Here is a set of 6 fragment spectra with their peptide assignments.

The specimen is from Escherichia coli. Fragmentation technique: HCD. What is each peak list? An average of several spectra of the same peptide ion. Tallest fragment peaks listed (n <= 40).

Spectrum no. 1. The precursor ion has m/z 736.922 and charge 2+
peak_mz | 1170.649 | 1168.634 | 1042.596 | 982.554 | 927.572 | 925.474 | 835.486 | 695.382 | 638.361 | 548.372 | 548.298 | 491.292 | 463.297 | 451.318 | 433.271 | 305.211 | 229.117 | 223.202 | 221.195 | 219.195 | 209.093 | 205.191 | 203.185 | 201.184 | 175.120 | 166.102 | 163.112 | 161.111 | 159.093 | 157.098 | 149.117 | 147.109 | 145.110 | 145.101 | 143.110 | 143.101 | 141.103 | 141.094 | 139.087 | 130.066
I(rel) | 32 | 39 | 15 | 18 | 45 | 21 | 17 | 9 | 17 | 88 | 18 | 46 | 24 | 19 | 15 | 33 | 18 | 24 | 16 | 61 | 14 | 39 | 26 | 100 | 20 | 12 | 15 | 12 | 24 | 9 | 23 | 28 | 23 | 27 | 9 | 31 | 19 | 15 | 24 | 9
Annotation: 159.093 is imm. W, 305.211 is cleaved tag, 451.318 is y1, 463.297 is a1, 491.292 is b1, 548.372 is y2, 638.361 is b2, 695.382 is b3, 835.486 is y5, 925.474 is b5, 982.554 is y6
Call: (itraq8)-WFGTEPK(itraq8)
Confidence: very high
Molecular formula: C56[13C]14H105N15[15N]2O17
Protein: Glutamine-binding periplasmic protein (glnH, P0AEQ3)
Species: Escherichia coli
Order taken from the database: T4-E5

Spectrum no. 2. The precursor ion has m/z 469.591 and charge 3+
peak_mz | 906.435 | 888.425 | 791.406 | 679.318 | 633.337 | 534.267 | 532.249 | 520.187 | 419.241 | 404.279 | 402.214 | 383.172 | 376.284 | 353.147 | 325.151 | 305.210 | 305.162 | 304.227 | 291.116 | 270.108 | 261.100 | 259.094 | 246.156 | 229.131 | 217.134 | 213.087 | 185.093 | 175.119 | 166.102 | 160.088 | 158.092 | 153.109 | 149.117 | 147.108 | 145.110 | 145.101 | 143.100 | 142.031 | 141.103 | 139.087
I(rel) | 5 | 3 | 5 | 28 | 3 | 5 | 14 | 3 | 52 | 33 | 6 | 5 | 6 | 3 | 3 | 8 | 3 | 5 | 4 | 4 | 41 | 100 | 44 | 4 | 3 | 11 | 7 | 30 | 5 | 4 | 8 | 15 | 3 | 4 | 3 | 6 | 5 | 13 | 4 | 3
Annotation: 158.092 is y1-17, 175.119 is y1, 270.108 is PDG internal, 305.162 is y2-17, 305.210 is cleaved tag, 376.284 is a1, 402.214 is y3-17, 404.279 is b1, 419.241 is y3, 534.267 is y4, 633.337 is y5, 791.406 is y7, 888.425 is y8-18, 906.435 is y8
Call: (itraq8)-VPDGTVDPFR
Confidence: very high
Molecular formula: C56[13C]7H99N16[15N]O19
Protein: Anaerobic glycerol-3-phosphate dehydrogenase subunit A (glpA, P0A9C0)
Species: Escherichia coli
Order taken from the database: G4-T5, P8-F9

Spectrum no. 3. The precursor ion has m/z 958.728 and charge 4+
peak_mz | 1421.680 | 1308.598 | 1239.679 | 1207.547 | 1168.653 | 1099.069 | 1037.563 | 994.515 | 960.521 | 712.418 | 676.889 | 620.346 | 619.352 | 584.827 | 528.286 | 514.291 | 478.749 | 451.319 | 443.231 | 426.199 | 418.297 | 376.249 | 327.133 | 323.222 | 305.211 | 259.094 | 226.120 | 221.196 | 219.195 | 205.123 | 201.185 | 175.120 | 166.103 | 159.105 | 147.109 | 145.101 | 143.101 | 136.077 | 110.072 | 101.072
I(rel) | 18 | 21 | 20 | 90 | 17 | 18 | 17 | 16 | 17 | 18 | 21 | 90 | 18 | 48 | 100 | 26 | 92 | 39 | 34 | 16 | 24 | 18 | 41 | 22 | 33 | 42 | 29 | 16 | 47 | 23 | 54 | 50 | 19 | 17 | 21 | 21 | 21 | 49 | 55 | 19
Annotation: 101.072 is imm. Q, 110.072 is imm. H, 136.077 is imm. Y, 175.120 is y1, 226.120 is PQ internal, 259.094 is EE internal, 305.211 is cleaved tag, 327.133 is PDN internal, 426.199 is PDNV internal, 443.231 is b4^2, 478.749 is b5^2, 528.286 is b6^2, 584.827 is b7^2, 619.352 is b2, 620.346 is b8^2, 676.889 is b9^2, 712.418 is b10^2, 1037.563 is b6-18, 1168.653 is b7, 1207.547 is y9, 1239.679 is b8, 1308.598 is y10, 1421.680 is y11
Call: (itraq8)-WQHEAVIALATPDNVNAFELTPQEAEEWYR
Confidence: high
Molecular formula: C167[13C]7H255N44[15N]O53
Order taken from the database: W1-Q2, H3-E4, T11-E19, P22-Y29

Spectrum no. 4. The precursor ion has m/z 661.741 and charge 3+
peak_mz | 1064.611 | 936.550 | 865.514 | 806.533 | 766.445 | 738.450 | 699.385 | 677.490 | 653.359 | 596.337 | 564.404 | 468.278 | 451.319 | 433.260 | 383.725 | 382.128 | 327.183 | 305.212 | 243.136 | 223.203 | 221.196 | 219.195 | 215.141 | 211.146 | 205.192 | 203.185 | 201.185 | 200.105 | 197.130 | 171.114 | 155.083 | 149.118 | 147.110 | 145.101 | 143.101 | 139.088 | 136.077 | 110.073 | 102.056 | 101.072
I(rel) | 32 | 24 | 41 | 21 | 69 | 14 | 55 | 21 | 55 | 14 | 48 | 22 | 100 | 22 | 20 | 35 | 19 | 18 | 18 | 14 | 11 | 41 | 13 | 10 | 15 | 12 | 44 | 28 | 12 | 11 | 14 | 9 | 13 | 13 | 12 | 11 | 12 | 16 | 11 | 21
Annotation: 101.072 is imm. Q, 102.056 is imm. E, 136.077 is imm. Y, 171.114 is GL internal, 200.105 is AQ internal, 215.141 is IE-28 internal, 243.136 is IE internal, 305.212 is cleaved tag, 451.319 is y1, 468.278 is b1, 564.404 is y2, 596.337 is b2, 653.359 is b3, 677.490 is y3, 738.450 is a4, 766.445 is b4, 806.533 is y4, 865.514 is b5, 936.550 is b6, 1064.611 is b7
Call: (itraq8)-YQGLVAQIELLK(itraq8)
Confidence: very high
Molecular formula: C78[13C]14H155N21[15N]2O24
Protein: Chaperedoxin (cnoX, P77395)
Species: Escherichia coli
Order taken from the database: none

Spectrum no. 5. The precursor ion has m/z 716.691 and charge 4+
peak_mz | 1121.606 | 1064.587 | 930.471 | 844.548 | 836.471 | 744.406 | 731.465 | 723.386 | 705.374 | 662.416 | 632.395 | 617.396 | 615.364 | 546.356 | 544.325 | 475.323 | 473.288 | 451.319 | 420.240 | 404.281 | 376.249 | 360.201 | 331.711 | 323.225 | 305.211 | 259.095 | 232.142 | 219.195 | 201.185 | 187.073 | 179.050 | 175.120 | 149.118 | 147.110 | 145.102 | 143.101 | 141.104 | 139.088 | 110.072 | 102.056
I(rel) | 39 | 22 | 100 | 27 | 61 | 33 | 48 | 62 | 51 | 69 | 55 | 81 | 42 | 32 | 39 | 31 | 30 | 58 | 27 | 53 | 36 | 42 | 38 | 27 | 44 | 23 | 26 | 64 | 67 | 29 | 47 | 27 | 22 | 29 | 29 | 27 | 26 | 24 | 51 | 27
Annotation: 102.056 is imm. E, 305.211 is cleaved tag, 331.711 is y3^2, 404.281 is b1, 451.319 is y1, 632.395 is b3, 662.416 is y3, 731.465 is b4, 844.548 is b5
Call: (itraq8)-VVEVIPGK(itraq8)PYVGLELPNK(itraq8)
Confidence: high
Molecular formula: C113[13C]21H223N30[15N]3O34
Protein: DNA translocase FtsK (ftsK, P46889)
Species: Escherichia coli
Order taken from the database: V2-E3, P6-L15, P16-N17

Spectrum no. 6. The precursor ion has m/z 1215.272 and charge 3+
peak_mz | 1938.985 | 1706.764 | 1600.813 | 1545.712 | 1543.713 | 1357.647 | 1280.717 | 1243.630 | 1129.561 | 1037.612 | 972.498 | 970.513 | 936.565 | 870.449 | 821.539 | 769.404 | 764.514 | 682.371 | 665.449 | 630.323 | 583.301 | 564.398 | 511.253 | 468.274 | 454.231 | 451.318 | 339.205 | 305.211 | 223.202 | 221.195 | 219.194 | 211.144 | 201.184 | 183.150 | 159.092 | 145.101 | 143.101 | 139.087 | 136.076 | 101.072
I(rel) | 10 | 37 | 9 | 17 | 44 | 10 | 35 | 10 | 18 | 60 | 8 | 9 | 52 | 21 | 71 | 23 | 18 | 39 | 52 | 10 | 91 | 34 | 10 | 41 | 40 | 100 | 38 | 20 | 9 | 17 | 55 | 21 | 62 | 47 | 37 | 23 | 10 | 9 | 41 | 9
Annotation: 101.072 is imm. Q, 136.076 is imm. Y, 159.092 is imm. W, 183.150 is PL-28 internal, 211.144 is PL internal, 305.211 is cleaved tag, 339.205 is PLQ internal, 451.318 is y1, 454.231 is PLQD internal, 468.274 is b1, 511.253 is PLQDG internal, 564.398 is y2, 583.301 is b2, 665.449 is y3, 682.371 is b3, 764.514 is y4, 769.404 is b4, 821.539 is y5, 870.449 is b5, 936.565 is y6, 1037.612 is y7, 1129.561 is b8, 1280.717 is y9, 1357.647 is b12, 1543.713 is b14, 1706.764 is b15
Call: (itraq8)-YDVSTTGTGGGGGEYPLQDGFGWTN(deam)GVTLK(itraq8)
Confidence: very high
Molecular formula: C148[13C]14H243N39[15N]2O54
Protein: Periplasmic trehalase (treA, P13482)
Species: Escherichia coli
Order taken from the database: T6-T8, G13-E14, P16-F21, G22-W23